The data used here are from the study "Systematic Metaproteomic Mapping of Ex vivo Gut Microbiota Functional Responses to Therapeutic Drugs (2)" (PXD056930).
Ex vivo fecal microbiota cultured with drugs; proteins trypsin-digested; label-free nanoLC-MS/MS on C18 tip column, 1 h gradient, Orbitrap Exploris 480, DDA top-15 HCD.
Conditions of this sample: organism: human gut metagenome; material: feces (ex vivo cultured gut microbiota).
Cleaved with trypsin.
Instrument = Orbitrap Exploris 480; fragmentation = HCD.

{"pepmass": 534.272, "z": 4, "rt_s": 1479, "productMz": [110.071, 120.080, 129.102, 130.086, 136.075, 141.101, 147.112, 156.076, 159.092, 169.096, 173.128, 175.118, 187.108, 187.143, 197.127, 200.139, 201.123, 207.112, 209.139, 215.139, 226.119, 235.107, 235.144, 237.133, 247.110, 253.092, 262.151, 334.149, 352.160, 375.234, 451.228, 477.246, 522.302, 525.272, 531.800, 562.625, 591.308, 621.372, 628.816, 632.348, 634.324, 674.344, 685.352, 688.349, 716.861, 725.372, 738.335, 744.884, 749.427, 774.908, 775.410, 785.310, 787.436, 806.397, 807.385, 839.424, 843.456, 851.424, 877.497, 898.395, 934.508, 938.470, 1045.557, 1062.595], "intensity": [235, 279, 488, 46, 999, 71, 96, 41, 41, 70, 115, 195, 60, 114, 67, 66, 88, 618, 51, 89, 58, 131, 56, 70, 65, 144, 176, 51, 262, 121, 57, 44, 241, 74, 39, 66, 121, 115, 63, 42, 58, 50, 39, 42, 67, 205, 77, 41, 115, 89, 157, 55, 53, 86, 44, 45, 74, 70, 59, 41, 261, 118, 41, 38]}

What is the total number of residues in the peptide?
19 residues.

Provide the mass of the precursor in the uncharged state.
A neutral mass of 2133.059 Da follows from (m/z − 1.00728) × 4.

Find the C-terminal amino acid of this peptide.
R (arginine).

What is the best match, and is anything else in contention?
{"AYVDHVGESNKGQQVFLSR": 0.99}

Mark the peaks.
110.071 is Imm-H; 120.080 is Imm-F; 136.075 is Imm-Y; 173.128 is LS-CO internal; 175.118 is y1; 201.123 is LS internal; 207.112 is a2; 209.139 is HV-CO internal; 235.107 is b2; 237.133 is HV internal; 253.092 is DH internal; 262.151 is y2; 352.160 is VDH internal; 375.234 is y3; 451.228 is VDHV internal; 522.302 is y4; 531.800 is y9²⁺; 562.625 is y15³⁺; 621.372 is y5; 632.348 is y11²⁺; 688.349 is y18³⁺; 716.861 is y13-NH3²⁺; 725.372 is y13²⁺; 749.427 is y6; 774.908 is y14²⁺; 775.410 is y14²⁺ M+1; 877.497 is y7; 934.508 is y8; 1062.595 is y9